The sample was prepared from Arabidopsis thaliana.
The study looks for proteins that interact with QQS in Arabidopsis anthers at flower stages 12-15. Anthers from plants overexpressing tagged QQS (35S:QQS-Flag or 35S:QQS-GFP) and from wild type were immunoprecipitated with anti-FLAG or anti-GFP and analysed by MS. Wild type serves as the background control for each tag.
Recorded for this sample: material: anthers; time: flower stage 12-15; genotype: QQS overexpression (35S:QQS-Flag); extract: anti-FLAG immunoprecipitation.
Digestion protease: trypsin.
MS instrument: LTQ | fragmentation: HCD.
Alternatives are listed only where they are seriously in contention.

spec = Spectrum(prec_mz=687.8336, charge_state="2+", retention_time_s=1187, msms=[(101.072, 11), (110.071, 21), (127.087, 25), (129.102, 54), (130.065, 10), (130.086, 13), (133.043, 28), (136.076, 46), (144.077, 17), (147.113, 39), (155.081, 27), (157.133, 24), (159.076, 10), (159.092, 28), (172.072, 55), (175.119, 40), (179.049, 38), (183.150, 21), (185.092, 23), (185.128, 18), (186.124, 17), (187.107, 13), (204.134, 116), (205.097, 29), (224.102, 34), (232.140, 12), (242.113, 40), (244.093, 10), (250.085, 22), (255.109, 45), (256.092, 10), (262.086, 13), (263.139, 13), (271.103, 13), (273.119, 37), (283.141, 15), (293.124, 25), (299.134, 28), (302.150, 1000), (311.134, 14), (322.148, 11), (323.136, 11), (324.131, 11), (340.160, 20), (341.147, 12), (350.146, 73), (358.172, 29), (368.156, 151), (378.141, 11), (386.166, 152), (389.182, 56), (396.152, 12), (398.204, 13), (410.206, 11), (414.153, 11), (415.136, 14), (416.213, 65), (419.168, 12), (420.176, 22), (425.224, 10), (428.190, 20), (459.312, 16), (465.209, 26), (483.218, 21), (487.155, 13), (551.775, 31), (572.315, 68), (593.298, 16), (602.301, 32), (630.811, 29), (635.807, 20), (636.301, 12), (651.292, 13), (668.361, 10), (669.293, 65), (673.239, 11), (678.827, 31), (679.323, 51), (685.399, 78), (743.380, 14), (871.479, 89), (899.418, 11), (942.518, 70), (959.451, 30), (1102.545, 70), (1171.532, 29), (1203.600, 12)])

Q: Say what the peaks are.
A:
- 129.102: y1-H2O
- 130.086: y1-NH3
- 133.043: imm. C(cam)
- 144.077: a2
- 147.113: y1
- 159.092: imm. W
- 172.072: b2
- 186.124: y2-H2O
- 187.107: y2-NH3
- 204.134: y2
- 255.109: b3-H2O
- 256.092: b3-NH3
- 273.119: b3
- 398.204: y4-H2O
- 415.136: b4-H2O
- 416.213: y4
- 551.775: y9++
- 572.315: y5
- 593.298: y10-H2O++
- 602.301: y10++
- 630.811: y11++
- 673.239: b6-NH3
- 678.827: p-H2O++
- 679.323: p-NH3++
- 685.399: y6
- 871.479: y7
- 942.518: y8
- 959.451: b8
- 1102.545: y9
- 1171.532: b10
- 1203.600: y10

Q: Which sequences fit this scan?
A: NGTC[Carbamidomethyl]AWLRPDGK
Confidence: 99%
Alternative assignments: none found

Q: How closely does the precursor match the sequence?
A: The error is +1.2 ppm relative to the theoretical m/z of 687.8328.

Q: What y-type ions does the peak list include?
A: y1, y2, y4, y5, y6, y7, y8, y9, y10 and y11.

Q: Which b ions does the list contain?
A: b2, b3, b8 and b10.